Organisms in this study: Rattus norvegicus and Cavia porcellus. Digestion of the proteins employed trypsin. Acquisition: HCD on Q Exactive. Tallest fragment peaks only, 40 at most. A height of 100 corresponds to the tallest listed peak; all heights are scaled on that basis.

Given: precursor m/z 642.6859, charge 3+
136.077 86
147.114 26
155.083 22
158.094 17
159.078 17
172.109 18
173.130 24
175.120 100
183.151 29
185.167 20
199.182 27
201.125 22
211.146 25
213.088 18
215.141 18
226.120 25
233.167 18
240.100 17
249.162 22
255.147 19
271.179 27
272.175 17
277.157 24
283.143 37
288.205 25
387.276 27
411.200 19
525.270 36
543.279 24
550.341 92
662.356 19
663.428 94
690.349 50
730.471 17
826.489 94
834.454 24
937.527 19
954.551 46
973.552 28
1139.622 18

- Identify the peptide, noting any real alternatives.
  ADDKLFPGQQYLYVLR (prob. 0.99)

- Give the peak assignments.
  y1 175.120
y2 288.205
y3 387.276
y4 550.341
y5 663.428
y6 826.489
y7 954.551
y9 1139.622
b5 543.279
b6 690.349
y1-NH3 158.094
y2-NH3 271.179
y7-NH3 937.527
b5-H2O 525.270
a2 159.078
a6 662.356
int. PG 155.083
int. YL-CO 249.162
int. YL 277.157
int. PGQ 283.143
int. PGQQ 411.200
imm. Y 136.077

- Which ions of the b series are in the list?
  b5 and b6.

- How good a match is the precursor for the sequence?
  The computed m/z is 642.6755; the error is therefore +16.2 ppm.